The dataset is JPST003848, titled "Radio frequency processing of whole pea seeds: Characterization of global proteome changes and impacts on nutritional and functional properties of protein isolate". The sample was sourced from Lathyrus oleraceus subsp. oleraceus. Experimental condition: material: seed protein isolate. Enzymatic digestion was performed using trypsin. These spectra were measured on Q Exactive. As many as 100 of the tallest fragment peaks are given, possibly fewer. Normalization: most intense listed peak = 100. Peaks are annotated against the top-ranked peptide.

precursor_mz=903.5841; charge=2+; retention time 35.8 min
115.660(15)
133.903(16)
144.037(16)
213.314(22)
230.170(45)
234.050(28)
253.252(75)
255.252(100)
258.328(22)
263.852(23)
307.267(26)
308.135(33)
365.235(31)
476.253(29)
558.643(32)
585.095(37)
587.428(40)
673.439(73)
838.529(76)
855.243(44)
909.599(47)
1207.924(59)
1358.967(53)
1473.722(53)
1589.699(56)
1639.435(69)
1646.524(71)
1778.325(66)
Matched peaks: y4 (673.439), b1 +(+229.16)-K(+229.16) (587.428), b3 +HN (838.529), intact tag (230.170)
Shortlist:
- (+229.16)-K(+229.16)HNVPVPVTK(+229.16) (probable)
Mods: a TMT 6/10/11-plex tag on the N-terminus, a TMT 6/10/11-plex tag on K1 and a TMT 6/10/11-plex tag on K10
Mass error: +2.3 ppm
Cleavages seen: 3 of 9
Observed mass: 1805.154 Da